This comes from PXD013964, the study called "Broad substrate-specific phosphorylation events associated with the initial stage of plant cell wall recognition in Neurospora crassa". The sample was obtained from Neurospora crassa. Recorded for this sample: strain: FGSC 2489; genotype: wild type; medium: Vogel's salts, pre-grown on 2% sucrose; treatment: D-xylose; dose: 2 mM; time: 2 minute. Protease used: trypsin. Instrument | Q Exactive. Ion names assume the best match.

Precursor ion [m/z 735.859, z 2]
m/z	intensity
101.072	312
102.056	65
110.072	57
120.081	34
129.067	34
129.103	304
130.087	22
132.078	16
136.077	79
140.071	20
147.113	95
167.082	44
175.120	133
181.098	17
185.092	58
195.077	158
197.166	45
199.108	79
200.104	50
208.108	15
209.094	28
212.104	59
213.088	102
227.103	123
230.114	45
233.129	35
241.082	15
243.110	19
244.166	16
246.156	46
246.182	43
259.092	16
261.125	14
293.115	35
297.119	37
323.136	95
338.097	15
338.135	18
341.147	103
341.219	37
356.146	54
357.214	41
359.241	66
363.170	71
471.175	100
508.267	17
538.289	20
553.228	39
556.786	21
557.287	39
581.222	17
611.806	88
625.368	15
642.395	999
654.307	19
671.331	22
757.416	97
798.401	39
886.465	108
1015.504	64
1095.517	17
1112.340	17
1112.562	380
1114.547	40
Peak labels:
* 642.395 = y6
* 1112.562 = y10
* 101.072 = immonium Q
* 175.120 = y1
* 227.103 = int(PE)
* 886.465 = y8
* 341.147 = b3-H2O
* 213.088 = b2-H2O
* 471.175 = int(PEED)
* 757.416 = y7
* 611.806 = y11-H2O++
* 199.108 = int(PE-CO)
* 359.241 = y3
* 102.056 = a1
* 1015.504 = y9
* 212.104 = int(TQ-H2O)
* 185.092 = int(PS)
* 356.146 = int(PEE)
* 246.156 = y2
* 230.114 = int(TQ)
* 167.082 = int(PS-H2O)
* 209.094 = int(PE-H2O)
* 671.331 = y12++
* 556.786 = y10++
* 338.135 = int(PEE-H2O)
* 1095.517 = y10-NH3
* 259.092 = int(EE)
* 625.368 = y6-NH3
* 241.082 = int(EE-H2O)
Top hit: ETQPEEDPSVLAR
Posterior probability: 99%
PTMs: none | Elemental formula: C61H99N17O25 | Theoretical neutral mass: 1469.6998 Da | Intensity explained: 67% | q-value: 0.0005 | Precursor neutral mass: 1469.703 Da | Residues the ladder does not order: T2-Q3, P8-V10